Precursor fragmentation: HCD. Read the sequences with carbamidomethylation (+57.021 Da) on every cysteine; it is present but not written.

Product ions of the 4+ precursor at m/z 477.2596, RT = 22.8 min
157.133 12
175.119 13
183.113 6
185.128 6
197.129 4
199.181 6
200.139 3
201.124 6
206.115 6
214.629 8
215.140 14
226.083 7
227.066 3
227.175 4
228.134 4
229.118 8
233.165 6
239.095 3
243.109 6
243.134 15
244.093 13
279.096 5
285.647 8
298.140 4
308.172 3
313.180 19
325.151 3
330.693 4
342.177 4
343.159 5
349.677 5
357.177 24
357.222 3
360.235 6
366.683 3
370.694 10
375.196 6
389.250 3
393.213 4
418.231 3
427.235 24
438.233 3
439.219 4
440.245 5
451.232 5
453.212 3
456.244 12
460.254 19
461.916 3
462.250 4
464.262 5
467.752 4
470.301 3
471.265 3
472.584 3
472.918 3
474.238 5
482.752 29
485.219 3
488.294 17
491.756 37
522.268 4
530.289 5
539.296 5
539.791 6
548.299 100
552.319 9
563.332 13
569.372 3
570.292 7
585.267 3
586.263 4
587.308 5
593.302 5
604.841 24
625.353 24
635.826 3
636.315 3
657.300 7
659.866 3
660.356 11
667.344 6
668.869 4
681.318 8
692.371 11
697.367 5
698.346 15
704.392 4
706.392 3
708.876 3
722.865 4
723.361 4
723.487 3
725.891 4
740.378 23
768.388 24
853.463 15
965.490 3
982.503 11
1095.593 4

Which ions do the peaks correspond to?
y_3 360.24, y_4 488.29, y_5 625.35, y_5(2+) 313.18, y_6 740.38, y_6(2+) 370.69, y_7 853.46, y_7(2+) 427.24, y_8 982.50, y_8(2+) 491.76, y_9 1095.59, y_9(2+) 548.30, y_10(2+) 604.84, y_11(2+) 668.87, y_12(2+) 725.89, b_2 229.12, b_3 357.18, b_4 456.24, b_5 570.29, b_6 698.35, y_4-17 471.27, y_7-18(2+) 418.23, y_8-18(2+) 482.75, y_9-18(2+) 539.30, y_11-18(2+) 659.87, y_11-17(2+) 660.36, b_4-18 438.23, b_4-17 439.22, b_6-17 681.32, a_2 201.12, int(LL-28) 199.18, int(QV-28) 200.14, int(LE-28) 215.14, int(LL) 227.18, int(QV) 228.13, int(NQ) 243.11, int(LE) 243.13, int(DQ) 244.09, int(QVN) 342.18, int(DQV) 343.16

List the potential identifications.
IDQVNQLLELDHQKRG [99%]

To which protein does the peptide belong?
COP9 signalosome complex subunit 2 (COPS2, P61201), residues 402 to 417.

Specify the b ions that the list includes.
b2, b3, b4, b5 and b6.

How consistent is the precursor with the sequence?
By calculation the m/z is 477.2590, which means an error of +1.3 ppm.

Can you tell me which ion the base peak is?
The ion observed at m/z 548.299 is y_9(2+). It represents the last 9 residues (LELDHQKRG), charge 2+.